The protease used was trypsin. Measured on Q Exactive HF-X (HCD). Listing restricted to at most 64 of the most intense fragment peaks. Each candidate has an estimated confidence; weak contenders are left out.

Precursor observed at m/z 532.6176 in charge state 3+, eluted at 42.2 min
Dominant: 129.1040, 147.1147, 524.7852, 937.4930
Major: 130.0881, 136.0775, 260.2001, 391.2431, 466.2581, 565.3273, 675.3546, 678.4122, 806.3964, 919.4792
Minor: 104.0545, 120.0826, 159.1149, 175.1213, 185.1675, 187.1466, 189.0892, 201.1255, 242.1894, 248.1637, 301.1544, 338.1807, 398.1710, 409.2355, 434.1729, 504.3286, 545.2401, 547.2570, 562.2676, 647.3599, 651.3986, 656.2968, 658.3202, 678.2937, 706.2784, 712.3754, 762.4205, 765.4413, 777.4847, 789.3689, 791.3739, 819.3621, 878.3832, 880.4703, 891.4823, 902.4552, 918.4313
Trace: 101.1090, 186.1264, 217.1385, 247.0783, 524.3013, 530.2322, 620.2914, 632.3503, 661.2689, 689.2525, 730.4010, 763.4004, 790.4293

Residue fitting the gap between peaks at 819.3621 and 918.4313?
The two peaks differ by 99.0692; this matches valine (V), residue mass 99.0684.

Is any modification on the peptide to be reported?
No reportable modification.

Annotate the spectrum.
175.1213  y1
409.2355  y3
466.2581  y4
565.3273  y5
678.4122  y6
777.4847  y7
656.2968  b6
819.3621  b7
918.4313  b8
136.0775  imm Y

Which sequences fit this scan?
IPTDDNYVLVGPHR - secure, 99%
Probable second peptide in the scan: KGDNFIMLK [z=2] - y1 147.1147, b2 186.1264, y2 260.2001, b3 301.1544, y3 391.2431, y4 504.3286, b5 562.2676, y5 651.3986, b6 675.3546, y6 765.4413, b7 806.3964, y7 880.4703, b8 919.4792, y8 937.4930